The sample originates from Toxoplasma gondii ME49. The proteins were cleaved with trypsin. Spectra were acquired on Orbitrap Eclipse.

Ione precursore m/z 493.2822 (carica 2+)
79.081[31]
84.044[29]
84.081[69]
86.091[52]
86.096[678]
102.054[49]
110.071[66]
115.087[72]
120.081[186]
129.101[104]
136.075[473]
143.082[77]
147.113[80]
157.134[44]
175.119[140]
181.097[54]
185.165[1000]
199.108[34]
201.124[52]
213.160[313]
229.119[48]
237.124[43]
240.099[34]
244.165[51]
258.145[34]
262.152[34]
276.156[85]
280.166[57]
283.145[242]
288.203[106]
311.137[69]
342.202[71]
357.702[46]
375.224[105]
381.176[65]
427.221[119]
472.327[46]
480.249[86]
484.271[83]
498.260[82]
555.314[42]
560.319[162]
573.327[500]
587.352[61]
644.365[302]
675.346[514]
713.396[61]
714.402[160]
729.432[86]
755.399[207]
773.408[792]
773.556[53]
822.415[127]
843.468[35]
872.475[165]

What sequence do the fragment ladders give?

Converting the precursor at m/z 493.2822 (2+) to neutral mass gives 984.550 Da.

y series (read from the C-terminus; start 19.018, water plus a proton):
y1 147.113: +128.095 = K
y2 276.156: +129.043 = E
y3 375.224: +99.068 = V
y5 573.327: +198.103 = possibly P + T (order not shown)
y6 644.365: +71.038 = A
y7 773.408: +129.043 = E
y8 872.475: +99.067 = V
Difference between MH+ and the last y ion: 113.08 = L/I

b fragments, read from the N-terminus, starting with one proton (1.007):
b2 213.160: +212.153 = possibly L/I + V (order not shown)
b3 342.202: +129.042 = E

These steps get as far as LVEA<gap 198.103>VEK, leaving the gaps open. L = Leu or Ile.

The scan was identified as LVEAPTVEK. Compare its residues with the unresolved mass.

The gap of 198.103 is PT, calculated 198.100.
Calculated mass 984.549 Da; observed 984.550 Da.

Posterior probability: 0.99
Labelled peaks: 147.113 -> y1; 276.156 -> y2; 375.224 -> y3; 573.327 -> y5; 644.365 -> y6; 773.408 -> y7; 872.475 -> y8; 213.160 -> b2; 342.202 -> b3; 129.101 -> y1-H2O; 258.145 -> y2-H2O; 555.314 -> y5-H2O; 755.399 -> y7-H2O; 185.165 -> a2; 181.097 -> internal PT-H2O; 199.108 -> internal PT; 201.124 -> internal TV; 229.119 -> internal VE; 427.221 -> internal PTVE; 84.044 -> Imm-E-H2O; 84.081 -> Imm-K-NH3; 86.096 -> Imm-L/I; 102.054 -> Imm-E